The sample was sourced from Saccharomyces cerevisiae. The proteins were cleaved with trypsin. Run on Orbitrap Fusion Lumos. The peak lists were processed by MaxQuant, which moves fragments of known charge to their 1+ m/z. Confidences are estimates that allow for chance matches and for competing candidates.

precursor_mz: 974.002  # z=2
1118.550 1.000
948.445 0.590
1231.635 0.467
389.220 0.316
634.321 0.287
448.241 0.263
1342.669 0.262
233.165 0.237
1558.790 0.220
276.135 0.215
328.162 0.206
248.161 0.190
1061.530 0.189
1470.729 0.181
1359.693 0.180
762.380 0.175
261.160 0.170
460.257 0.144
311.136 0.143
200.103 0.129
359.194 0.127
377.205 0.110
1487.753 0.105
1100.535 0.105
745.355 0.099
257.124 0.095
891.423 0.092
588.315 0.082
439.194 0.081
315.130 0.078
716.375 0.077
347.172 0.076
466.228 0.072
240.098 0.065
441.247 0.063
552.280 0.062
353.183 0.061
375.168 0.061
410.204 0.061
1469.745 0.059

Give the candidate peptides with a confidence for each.
LFQAQQLGLGEQWAETK
Confidence: 0.99

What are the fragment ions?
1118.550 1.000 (y10)
948.445 0.590 (y8)
1231.635 0.467 (y11)
389.220 0.316 (b3)
634.321 0.287 (y5)
448.241 0.263 (y4)
1342.669 0.262 (y12-NH3)
233.165 0.237 (a2)
1558.790 0.220 (y14)
276.135 0.215 (FQ internal)
328.162 0.206 (QAQ internal)
248.161 0.190 (y2)
1061.530 0.189 (y9)
1470.729 0.181 (y13-NH3)
1359.693 0.180 (y12)
762.380 0.175 (y6)
261.160 0.170 (b2)
460.257 0.144 (b4)
311.136 0.143 (unassigned)
200.103 0.129 (QA internal)
359.194 0.127 (y3-H2O)
377.205 0.110 (y3)
1487.753 0.105 (y13)
1100.535 0.105 (y10-H2O)
745.355 0.099 (y6-NH3)
257.124 0.095 (QQ internal)
891.423 0.092 (y7)
588.315 0.082 (b5)
439.194 0.081 (unassigned)
315.130 0.078 (GEQ internal)
716.375 0.077 (b6)
347.172 0.076 (FQA internal)
466.228 0.072 (unassigned)
240.098 0.065 (unassigned)
441.247 0.063 (AQQL internal)
552.280 0.062 (unassigned)
353.183 0.061 (unassigned)
375.168 0.061 (unassigned)
410.204 0.061 (unassigned)
1469.745 0.059 (y13-H2O)

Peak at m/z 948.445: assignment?
Ion: y8. m/z: 948.445. Corresponds to the last 8 residues (GEQWAETK), charge 1+.

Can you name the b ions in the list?
b2, b3, b4, b5 and b6.

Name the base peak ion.
What appears at m/z 1118.550 is y10, namely the last 10 residues (GLGEQWAETK), charge 1+.